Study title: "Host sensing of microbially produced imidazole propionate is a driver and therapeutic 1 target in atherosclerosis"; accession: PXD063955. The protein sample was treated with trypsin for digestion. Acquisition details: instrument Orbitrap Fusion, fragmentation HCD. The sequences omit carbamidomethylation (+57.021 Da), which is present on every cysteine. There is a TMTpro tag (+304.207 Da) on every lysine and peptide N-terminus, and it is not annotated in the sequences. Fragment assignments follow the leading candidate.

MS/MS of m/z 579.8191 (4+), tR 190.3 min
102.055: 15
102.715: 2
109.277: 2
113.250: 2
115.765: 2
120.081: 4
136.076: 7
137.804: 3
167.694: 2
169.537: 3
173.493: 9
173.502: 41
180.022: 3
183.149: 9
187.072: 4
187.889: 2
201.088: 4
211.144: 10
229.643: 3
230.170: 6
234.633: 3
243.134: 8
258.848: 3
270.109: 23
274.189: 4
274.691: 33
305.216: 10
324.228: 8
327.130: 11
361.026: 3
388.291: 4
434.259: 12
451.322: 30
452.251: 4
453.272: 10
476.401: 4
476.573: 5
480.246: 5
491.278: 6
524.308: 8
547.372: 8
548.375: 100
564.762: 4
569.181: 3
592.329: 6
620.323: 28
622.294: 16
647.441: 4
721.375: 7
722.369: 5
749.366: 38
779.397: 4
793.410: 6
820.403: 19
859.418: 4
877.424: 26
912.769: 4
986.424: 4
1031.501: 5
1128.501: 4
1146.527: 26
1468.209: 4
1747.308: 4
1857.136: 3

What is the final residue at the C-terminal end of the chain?
The residue is lysine (K).

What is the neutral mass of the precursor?
It comes to 2315.247 Da, via (m/z − 1.00728) × 4.

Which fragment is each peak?
451.322 -> y1 +K, 548.375 -> y2 +P, 274.691 -> y2++, 647.441 -> y3 +V, 324.228 -> y3++, 434.259 -> b1 +E, 491.278 -> b2 +G, 620.323 -> b3 +E, 749.366 -> b4 +E, 820.403 -> b5 +A, 877.424 -> b6 +G, 1031.501 -> b8 +PG, 1146.527 -> b9 +D, 859.418 -> b6-H2O, 592.329 -> a3, 721.375 -> a4, 183.149 -> int. PL-CO, 187.072 -> int. GE, 201.088 -> int. EA, 211.144 -> int. PL, 243.134 -> int. LE, 270.109 -> int. PGD, 327.130 -> int. GPGD, 453.272 -> int. PLLE, 480.246 -> int. PGDPL, 524.308 -> int. PLLEA, 102.055 -> imm E, 305.216 -> whole tag

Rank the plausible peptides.
EGEEAGPGDPLLEAVPK
Posterior probability: 99%
Competing matches: none in contention

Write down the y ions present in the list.
y1, y2 and y3.

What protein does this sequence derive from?
Hsp90 co-chaperone Cdc37 (Cdc37, Q61081), residues 354 to 370.

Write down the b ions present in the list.
b1, b2, b3, b4, b5, b6, b8 and b9.